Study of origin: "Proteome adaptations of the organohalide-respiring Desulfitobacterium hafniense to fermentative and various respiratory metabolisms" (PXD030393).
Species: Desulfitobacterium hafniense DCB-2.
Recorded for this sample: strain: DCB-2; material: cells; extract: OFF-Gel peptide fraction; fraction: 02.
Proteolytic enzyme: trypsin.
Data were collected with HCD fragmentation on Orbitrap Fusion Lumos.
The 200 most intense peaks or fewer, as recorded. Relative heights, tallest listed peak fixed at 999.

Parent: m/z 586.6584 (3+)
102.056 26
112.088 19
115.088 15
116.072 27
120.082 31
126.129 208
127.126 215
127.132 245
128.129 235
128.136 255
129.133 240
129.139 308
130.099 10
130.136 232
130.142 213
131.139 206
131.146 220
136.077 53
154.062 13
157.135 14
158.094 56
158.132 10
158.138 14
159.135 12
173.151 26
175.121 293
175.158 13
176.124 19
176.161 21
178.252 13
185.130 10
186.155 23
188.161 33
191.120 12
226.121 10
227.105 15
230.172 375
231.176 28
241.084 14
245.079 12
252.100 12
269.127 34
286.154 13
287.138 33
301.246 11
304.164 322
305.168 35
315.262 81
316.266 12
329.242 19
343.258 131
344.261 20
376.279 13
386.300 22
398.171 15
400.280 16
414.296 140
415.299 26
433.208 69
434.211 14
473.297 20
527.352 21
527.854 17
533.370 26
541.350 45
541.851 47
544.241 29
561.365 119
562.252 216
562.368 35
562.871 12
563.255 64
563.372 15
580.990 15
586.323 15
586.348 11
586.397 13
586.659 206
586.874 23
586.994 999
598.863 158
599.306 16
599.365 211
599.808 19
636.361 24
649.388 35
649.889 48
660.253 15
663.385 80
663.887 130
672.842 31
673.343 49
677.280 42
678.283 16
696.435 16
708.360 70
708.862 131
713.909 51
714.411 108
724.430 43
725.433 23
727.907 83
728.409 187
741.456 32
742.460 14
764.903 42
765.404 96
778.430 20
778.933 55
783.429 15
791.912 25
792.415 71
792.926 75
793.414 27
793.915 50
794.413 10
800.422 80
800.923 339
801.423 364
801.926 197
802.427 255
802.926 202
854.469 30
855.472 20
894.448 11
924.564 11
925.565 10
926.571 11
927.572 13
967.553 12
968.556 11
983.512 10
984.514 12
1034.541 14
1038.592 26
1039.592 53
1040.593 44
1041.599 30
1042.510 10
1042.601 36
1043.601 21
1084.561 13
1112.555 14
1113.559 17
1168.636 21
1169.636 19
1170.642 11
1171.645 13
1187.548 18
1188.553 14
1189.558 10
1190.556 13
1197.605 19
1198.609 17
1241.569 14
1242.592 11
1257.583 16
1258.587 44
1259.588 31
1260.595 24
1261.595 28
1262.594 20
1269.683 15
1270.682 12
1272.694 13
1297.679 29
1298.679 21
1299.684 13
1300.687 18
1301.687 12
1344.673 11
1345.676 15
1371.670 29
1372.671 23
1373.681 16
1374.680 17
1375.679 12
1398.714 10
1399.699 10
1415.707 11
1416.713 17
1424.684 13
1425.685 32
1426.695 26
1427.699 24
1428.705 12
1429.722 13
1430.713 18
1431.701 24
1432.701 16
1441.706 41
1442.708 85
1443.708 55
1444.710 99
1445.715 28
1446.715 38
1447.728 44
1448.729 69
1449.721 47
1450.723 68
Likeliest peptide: (tmt)-LAFYK(tmt)DEEER
Probability correct: 99%
Modifications: a TMT 6/10/11-plex tag on the N-terminus and a TMT 6/10/11-plex tag on K5
Calculated monoisotopic mass: 1756.9401 Da
Explained intensity: 52%
Bonds covered: 9 of 9
From protein: Oxidoreductase FAD/NAD(P)-binding domain protein (Dhaf_3502, B8FQ59)
Position in protein: 259-268
Measured neutral mass: 1756.953 Da
Explained peaks: imm E 102.056; imm R-NH3 112.088; imm F 120.082; reporter ion 126.129; reporter ion 127.126; reporter ion 127.132; reporter ion 128.129; reporter ion 128.136; reporter ion 129.133; reporter ion 129.139; reporter ion 130.136; reporter ion 130.142; reporter ion 131.139; reporter ion 131.146; imm Y 136.077; y1-NH3 158.094; y1 175.121; y1 isotope 176.124; cleaved tag 230.172; cleaved tag isotope 231.176; y2-H2O 286.154; y2-NH3 287.138; y2 304.164; y2 isotope 305.168; a1 315.262; a1 isotope 316.266; b1 343.258; b1 isotope 344.261; a2 386.300; b2 414.296; b2 isotope 415.299; y3 433.208; y3 isotope 434.211; a3 533.370; b5 2+ 541.350; b5 2+ isotope 541.851; y4-H2O 544.241; b3 561.365; y4 562.252; b3 isotope 562.368; y4 isotope 563.255; b3 2nd isotope 563.372; prec-NH3 3+ 580.990; prec 3+ 586.659; b6 2+ 598.863; y7 2+ 599.306; b6 2+ isotope 599.365; y7 2+ isotope 599.808; YK(tmt)D internal 636.361; y5-NH3 660.253; b7 2+ 663.385; y8 2+ 672.842; y8 2+ isotope 673.343; y5 677.280; y5 isotope 678.283; a4 696.435; y9 2+ 708.360; b4 724.430; b4 isotope 725.433; b8 2+ 727.907; YK(tmt)DE internal 765.404; b9-H2O 2+ 783.429; y6 1034.541; y7 1197.605; y7 isotope 1198.609; y8 1344.673; y8 isotope 1345.676; y9 1415.707; y9 isotope 1416.713